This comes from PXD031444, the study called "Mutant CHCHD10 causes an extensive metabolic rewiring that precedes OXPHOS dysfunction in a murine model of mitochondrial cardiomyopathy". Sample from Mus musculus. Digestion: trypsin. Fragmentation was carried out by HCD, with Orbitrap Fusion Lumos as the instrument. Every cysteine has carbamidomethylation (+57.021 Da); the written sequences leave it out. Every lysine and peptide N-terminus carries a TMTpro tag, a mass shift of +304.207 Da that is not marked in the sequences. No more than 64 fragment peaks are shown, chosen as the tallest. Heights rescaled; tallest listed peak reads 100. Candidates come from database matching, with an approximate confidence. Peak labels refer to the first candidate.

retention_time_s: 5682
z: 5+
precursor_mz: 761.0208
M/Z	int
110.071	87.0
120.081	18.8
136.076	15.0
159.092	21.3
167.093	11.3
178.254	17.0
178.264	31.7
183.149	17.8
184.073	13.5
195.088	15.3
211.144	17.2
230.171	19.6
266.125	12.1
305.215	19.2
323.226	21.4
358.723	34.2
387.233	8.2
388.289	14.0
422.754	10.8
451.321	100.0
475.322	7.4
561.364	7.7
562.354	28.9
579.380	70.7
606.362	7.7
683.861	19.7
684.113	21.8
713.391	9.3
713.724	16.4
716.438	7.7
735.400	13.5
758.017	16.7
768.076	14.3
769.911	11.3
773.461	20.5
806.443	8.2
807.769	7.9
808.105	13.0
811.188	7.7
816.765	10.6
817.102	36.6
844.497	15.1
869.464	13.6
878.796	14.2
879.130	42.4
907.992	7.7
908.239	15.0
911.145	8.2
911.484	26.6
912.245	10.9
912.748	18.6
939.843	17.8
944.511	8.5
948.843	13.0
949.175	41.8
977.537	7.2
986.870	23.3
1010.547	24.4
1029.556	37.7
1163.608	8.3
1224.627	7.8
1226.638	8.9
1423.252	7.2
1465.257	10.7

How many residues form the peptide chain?
It has 27 residues.

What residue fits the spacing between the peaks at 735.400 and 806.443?
The two peaks differ by 71.043; this matches alanine (A), residue mass 71.037.

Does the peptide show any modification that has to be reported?
No.

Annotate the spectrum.
110.071 (Imm-H) | 120.081 (Imm-F) | 136.076 (Imm-Y) | 159.092 (Imm-W) | 167.093 (internal GH-CO) | 183.149 (internal PI-CO) | 195.088 (internal GH) | 211.144 (internal PI) | 266.125 (internal HQ) | 305.215 (whole tag) | 358.723 (y3^2) | 387.233 (y4^2) | 422.754 (y5^2) | 451.321 (y1) | 475.322 (b2) | 562.354 (y2-NH3) | 579.380 (y2) | 606.362 (b3) | 713.391 (b16^3) | 713.724 (b16^3 13C) | 716.438 (y3) | 735.400 (b4) | 773.461 (y4) | 806.443 (b5) | 816.765 (b18^3) | 844.497 (y5) | 878.796 (b19^3) | 879.130 (b19^3 13C) | 911.145 (b20^3) | 948.843 (b21^3) | 949.175 (b21^3 13C)

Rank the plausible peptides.
AVMEALREEGFPIRPHYFWPLLAGHQK
Posterior probability: 99%

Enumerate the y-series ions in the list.
y1, y2, y3, y4 and y5.